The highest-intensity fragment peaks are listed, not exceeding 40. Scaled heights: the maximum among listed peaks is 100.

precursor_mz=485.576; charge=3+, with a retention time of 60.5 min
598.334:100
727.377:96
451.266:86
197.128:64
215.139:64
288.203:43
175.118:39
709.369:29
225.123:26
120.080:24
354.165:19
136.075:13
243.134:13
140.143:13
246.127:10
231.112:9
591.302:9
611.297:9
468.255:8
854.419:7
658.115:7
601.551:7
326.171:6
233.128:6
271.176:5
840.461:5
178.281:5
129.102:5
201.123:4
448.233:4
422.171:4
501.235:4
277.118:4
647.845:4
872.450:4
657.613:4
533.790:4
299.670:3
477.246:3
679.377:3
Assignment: C(+57.02)LDLVDKYLC(+57.02)R [strong]
Modifications: carbamidomethylation on C1 and carbamidomethylation on C10 | Matched intensity: 13% | Cleavages seen: 8 of 10 | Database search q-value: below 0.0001 | Protein match: Neurogenic locus notch homolog protein 3 (NOTCH3, Q9UM47) | Protein positions: 597-607 | Observed mass: 1453.706 Da
Matched peaks: y1 at 175.12, y3 at 448.23, y4 at 611.30, y6 at 854.42, y7++ at 477.25, y8++ at 533.79, y9++ at 591.30, y10++ at 647.85, a2 at 246.13, imm(Y) at 136.08

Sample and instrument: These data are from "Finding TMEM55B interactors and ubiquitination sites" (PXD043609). The analysed material came from Homo sapiens. The study asks how the lysosomal protein TMEM55B coordinates cellular responses to oxidative stress. GFP-tagged TMEM55B (wild type or the PPXY-motif mutant P66A) was immunoprecipitated from U2OS cells treated with or without sodium arsenite, and the interactors and ubiquitination sites of TMEM55B were identified by mass spectrometry. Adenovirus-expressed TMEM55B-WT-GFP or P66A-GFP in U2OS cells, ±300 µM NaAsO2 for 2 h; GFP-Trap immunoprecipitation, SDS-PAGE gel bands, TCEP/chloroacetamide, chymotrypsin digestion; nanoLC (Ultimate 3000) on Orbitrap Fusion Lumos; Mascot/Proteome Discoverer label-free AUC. How were the spectra acquired? On Orbitrap Fusion Lumos, using HCD.